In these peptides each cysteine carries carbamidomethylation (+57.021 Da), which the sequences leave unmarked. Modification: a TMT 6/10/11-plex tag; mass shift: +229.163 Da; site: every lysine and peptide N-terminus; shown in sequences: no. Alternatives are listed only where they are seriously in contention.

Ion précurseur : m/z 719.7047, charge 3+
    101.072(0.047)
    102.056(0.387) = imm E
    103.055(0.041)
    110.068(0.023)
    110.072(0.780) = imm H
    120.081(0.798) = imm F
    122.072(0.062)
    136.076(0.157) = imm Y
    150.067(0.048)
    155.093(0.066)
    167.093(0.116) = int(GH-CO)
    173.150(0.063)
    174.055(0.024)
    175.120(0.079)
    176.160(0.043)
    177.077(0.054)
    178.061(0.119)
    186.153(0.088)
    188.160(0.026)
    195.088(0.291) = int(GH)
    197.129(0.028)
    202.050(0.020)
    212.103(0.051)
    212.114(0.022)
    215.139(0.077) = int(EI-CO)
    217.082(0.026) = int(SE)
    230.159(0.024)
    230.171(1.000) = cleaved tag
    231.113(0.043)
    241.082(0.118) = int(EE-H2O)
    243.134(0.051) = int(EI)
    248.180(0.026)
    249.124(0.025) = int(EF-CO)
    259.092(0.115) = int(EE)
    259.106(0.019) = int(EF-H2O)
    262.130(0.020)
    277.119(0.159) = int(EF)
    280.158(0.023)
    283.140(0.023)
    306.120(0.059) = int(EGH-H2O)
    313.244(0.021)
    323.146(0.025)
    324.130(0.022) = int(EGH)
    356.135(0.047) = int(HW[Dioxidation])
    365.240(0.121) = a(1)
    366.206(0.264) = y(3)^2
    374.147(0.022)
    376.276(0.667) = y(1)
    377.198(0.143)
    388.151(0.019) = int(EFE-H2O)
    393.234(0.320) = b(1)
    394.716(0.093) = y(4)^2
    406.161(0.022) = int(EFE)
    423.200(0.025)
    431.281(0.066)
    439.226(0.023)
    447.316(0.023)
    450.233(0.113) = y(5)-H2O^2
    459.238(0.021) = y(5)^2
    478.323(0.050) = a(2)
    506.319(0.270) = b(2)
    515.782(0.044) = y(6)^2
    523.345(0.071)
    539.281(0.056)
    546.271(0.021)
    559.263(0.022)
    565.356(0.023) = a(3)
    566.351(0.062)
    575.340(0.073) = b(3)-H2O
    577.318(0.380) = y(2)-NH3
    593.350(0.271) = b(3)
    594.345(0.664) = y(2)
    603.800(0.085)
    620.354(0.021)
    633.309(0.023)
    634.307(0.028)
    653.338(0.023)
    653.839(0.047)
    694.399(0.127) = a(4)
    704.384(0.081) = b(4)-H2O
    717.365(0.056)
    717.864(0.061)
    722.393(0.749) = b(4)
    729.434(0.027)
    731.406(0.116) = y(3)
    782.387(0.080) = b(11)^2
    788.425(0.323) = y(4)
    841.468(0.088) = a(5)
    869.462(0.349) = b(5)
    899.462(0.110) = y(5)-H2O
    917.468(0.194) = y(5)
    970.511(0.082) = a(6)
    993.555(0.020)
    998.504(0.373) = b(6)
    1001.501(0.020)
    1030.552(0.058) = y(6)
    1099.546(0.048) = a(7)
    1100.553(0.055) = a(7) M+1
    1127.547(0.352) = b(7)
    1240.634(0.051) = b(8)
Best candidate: YLSEFEEIEGHW[Dioxidation]K (fairly confident)
Modifications: dioxidation on W12; Elemental formula: C94[13C]8H147N19[15N]2O30; Error: +4.2 ppm; Bond coverage: 12 of 12; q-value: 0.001; Measured neutral mass: 2156.092 Da; Residues the ladder does not order: none

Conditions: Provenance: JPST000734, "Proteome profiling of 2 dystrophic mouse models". Biological source: Mus musculus. Experimental condition: strain: C57BL/6 background; material: tibialis anterior muscle; health: mixed: healthy and Duchenne muscular dystrophy models; time: 80 weeks of age; multiplexed genotypes: wild type, mdx, mdx52 (3 mice each); fraction: IEF fraction 53. Enzyme: trypsin. Measured on Q Exactive (HCD).